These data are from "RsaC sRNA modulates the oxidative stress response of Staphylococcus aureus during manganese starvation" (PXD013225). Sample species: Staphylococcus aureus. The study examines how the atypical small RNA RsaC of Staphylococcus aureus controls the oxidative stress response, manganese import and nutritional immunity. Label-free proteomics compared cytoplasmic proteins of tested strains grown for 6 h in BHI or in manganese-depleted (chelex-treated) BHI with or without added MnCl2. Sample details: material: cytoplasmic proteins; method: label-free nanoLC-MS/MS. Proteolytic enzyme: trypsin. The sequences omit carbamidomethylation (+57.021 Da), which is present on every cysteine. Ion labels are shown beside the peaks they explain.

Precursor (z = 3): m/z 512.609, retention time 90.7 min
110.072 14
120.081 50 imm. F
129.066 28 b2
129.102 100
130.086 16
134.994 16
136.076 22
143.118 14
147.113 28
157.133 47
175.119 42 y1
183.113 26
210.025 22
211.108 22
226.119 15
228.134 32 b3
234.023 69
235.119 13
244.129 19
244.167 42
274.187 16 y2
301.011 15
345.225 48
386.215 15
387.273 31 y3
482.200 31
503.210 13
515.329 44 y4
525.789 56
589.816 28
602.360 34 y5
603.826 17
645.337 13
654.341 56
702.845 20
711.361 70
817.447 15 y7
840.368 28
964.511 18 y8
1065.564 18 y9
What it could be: {"GAVDKTFNTSQLVR": 0.99}
Formula: C66H110N20O22; Monoisotopic mass: 1534.8104 Da; Bonds covered: 10 of 13; Organism: Staphylococcus aureus; Stretches of unproven order: G1-A2, D4-K5, N8-T9